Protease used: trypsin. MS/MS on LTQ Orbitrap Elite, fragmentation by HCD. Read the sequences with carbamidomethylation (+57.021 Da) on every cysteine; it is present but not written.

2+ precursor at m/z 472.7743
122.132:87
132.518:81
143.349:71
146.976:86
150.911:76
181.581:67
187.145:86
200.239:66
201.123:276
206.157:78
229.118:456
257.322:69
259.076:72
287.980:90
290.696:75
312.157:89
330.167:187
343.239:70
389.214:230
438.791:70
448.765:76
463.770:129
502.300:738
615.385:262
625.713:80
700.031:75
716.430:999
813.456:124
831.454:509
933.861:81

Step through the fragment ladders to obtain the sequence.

Precursor: m/z 472.7743; charge: 2+; neutral mass: 943.534 Da.

From the C-terminus, the y series, with water plus one proton (19.018) as its origin:
y 389.214: +370.196 = a gap that this step does not resolve
y 502.300: +113.086 = L/I
y 615.385: +113.085 = L/I
y 716.430: +101.045 = T
y 831.454: +115.024 = D
From the final y ion to the full peptide (MH+): 113.09 = L/I

b series | from N-terminus | start H+ (1.007):
b2 229.118: +228.111 = a gap consistent with D + L/I, or E + V, or M + P
b3 330.167: +101.049 = T

What the steps support is LDTLL[370.196 Da]; they leave the rest open. Each L may be isoleucine.

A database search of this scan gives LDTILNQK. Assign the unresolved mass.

Gap 370.196 -> NQK (370.196)
The peptide's calculated mass is 943.534 Da.

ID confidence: firm, 99%
Explained peaks: 201.123 -> a2 | 229.118 -> b2 | 312.157 -> b3-H2O | 330.167 -> b3 | 389.214 -> y3 | 463.770 -> parent-H2O++ | 502.300 -> y4 | 615.385 -> y5 | 716.430 -> y6 | 813.456 -> y7-H2O | 831.454 -> y7